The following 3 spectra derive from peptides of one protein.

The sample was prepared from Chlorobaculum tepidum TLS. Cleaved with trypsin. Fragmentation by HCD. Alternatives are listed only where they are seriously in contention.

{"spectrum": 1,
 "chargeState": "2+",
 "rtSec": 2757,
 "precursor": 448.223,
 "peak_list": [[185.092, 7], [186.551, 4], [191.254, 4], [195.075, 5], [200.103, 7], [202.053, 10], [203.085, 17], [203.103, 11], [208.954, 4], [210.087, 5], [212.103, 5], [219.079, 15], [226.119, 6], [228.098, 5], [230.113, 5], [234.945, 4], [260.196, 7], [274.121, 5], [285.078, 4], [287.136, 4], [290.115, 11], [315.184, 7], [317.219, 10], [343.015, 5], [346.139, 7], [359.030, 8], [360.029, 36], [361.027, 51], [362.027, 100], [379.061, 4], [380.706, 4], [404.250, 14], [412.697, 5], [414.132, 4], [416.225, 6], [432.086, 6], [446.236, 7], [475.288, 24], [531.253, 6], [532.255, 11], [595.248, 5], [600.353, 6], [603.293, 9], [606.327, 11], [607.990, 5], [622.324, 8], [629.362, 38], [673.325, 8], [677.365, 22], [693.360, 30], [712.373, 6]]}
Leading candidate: AM(+15.99)AMASGLK - 85%; alternatively AMAM(+15.99)ASGLK - 15%
The site of the modification is ambiguous.
What each peak is (first sequence): 219.079 [b2] | 226.119 [b3-CH4SO] | 260.196 [y2] | 290.115 [b3] | 317.219 [y3] | 404.250 [y4] | 416.225 [parent-CH4SO²⁺] | 475.288 [y5] | 606.327 [y6] | 677.365 [y7]

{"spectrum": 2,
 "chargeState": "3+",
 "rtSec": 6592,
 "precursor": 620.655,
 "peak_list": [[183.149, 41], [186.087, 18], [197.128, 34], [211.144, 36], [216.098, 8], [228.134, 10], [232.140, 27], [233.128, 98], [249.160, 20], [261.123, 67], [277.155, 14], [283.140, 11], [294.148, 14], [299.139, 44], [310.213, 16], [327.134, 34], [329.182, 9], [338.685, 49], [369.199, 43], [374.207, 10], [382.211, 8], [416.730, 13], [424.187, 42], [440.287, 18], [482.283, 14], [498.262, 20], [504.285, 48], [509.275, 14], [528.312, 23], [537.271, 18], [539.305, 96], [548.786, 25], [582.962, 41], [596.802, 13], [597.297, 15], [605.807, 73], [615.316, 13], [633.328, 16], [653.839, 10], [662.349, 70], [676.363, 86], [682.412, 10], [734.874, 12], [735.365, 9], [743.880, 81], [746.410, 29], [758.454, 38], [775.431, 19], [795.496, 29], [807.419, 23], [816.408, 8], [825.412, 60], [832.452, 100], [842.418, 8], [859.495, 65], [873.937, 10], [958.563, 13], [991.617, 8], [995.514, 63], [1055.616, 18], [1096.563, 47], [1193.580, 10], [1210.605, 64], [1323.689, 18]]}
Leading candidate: LPYYINTYGVHGIHGR - 99%
What each peak is: 183.149 [a2] | 211.144 [b2] | 216.098 [internal NT] | 228.134 [internal IN] | 232.140 [y2] | 233.128 [internal PY-CO] | 249.160 [internal YI-CO] | 261.123 [internal PY] | 277.155 [internal YI] | 299.139 [internal YY-CO] | 327.134 [internal YY] | 329.182 [internal INT] | 338.685 [y6²⁺] | 369.199 [y3] | 374.207 [b3] | 416.730 [y8²⁺] | 424.187 [internal PYY] | 482.283 [y4] | 498.262 [y9²⁺] | 509.275 [a4] | 537.271 [b4] | 539.305 [y5] | 548.786 [y10²⁺] | 582.962 [y15³⁺] | 596.802 [y11-H2O²⁺] | 597.297 [y11-NH3²⁺] | 605.807 [y11²⁺] | 653.839 [y12-NH3²⁺] | 662.349 [y12²⁺] | 676.363 [y6] | 734.874 [y13-H2O²⁺] | 735.365 [y13-NH3²⁺] | 743.880 [y13²⁺] | 775.431 [y7] | 816.408 [y14-H2O²⁺] | 825.412 [y14²⁺] | 832.452 [y8] | 873.937 [y15²⁺] | 995.514 [y9] | 1096.563 [y10] | 1193.580 [y11-NH3] | 1210.605 [y11] | 1323.689 [y12]

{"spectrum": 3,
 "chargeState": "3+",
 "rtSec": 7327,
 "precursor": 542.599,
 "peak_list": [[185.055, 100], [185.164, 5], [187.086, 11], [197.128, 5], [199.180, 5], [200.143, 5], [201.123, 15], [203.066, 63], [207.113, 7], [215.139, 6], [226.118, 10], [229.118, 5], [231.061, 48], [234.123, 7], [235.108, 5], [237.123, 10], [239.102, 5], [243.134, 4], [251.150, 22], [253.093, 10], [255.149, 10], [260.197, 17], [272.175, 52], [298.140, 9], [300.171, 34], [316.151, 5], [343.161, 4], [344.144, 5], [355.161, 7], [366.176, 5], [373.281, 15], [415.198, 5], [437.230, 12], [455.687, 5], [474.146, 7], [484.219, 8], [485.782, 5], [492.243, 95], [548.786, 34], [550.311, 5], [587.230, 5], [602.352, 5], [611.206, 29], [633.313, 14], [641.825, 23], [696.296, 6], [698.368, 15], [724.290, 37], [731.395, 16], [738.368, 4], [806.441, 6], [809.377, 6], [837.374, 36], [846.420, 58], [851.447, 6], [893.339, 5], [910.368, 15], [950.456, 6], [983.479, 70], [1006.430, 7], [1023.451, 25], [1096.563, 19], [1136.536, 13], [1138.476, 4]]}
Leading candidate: DDLWIHDENDLIK - 99%
What each peak is: 201.123 [internal DL-CO] | 203.066 [a2] | 229.118 [internal DL] | 231.061 [b2] | 251.150 [internal IH] | 253.093 [internal HD] | 260.197 [y2] | 272.175 [internal LW-CO] | 300.171 [internal LW] | 316.151 [a3] | 343.161 [internal NDL] | 344.144 [b3] | 366.176 [internal IHD] | 373.281 [y3] | 415.198 [y7-NH3²⁺] | 437.230 [internal WIH] | 474.146 [internal DEND] | 492.243 [y8²⁺] | 548.786 [y9²⁺] | 550.311 [internal LWIH] | 602.352 [y5] | 633.313 [y10-NH3²⁺] | 641.825 [y10²⁺] | 698.368 [y11²⁺] | 731.395 [y6] | 846.420 [y7] | 983.479 [y8] | 1006.430 [b8-H2O] | 1096.563 [y9] | 1138.476 [b9]

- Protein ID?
  Alpha oxoglutarate ferredoxin oxidoreductase, beta subunit (CT0162, Q8KG08).

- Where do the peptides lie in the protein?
  LPYYINTYGVHGIHGR (60-75), AMAMASGLK (76-84), DDLWIHDENDLIK (265-277).

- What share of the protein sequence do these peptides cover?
  38 of the 342 residues, or 11%.